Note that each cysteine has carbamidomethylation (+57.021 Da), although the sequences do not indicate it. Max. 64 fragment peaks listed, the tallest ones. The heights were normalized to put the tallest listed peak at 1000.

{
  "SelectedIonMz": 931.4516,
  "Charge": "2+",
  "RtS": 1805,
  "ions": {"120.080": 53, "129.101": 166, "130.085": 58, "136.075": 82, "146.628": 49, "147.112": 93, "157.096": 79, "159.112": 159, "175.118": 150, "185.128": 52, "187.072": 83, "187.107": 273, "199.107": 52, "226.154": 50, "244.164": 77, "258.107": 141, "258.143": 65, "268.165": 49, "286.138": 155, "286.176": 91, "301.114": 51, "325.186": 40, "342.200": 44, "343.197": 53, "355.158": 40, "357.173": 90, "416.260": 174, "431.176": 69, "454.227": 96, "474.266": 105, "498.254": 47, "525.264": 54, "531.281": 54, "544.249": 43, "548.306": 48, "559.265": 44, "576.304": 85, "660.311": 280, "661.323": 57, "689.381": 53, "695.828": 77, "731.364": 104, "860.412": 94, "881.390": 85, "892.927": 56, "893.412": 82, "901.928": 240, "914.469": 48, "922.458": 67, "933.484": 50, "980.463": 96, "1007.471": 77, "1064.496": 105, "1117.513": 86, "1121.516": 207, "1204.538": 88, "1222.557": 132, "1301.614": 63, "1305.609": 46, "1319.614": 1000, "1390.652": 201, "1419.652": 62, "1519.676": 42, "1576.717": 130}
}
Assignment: SVVGEAPTGGFEAEDAAVR (secure)
Formula: C79H124N22O30 | Calculated mass: 1860.8854 Da | Error: +1.8 ppm | Intensity explained: 67% | Cleavages seen: 14 of 18 | Precursor neutral mass: 1860.889 Da | Termini: one end was not made by the enzyme
Fragment ions: {"imm. F": 120.080, "VG-28 internal": 129.101, "VG internal": 157.096, "a_2": 159.112, "y_1": 175.118, "GE internal": 187.072, "b_2": 187.107, "PT internal": 199.107, "GEA internal": 258.107, "b_3-18": 268.165, "VGE internal": 286.138, "b_3": 286.176, "b_4-18": 325.186, "b_4": 343.197, "GEAP internal": 355.158, "VGEA internal": 357.173, "y_4": 416.260, "b_5-18": 454.227, "b_6-18": 525.264, "y_5": 531.281, "y_13^2": 660.311, "y_14^2": 695.828, "y_7": 731.364, "y_8": 860.412, "y_9": 1007.471, "y_10": 1064.496, "y_11": 1121.516, "y_12": 1222.557, "y_13-18": 1301.614, "y_13": 1319.614, "y_14": 1390.652, "y_16": 1576.717}

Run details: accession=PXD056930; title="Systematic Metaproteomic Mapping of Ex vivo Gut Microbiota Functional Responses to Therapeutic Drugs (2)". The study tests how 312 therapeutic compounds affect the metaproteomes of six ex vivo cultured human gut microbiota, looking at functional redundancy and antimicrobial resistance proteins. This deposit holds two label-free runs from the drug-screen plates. Experimental condition: organism: human gut metagenome; material: feces (ex vivo cultured gut microbiota). Proteolytic enzyme: trypsin. Fragmentation by HCD; spectra measured on Orbitrap Exploris 480.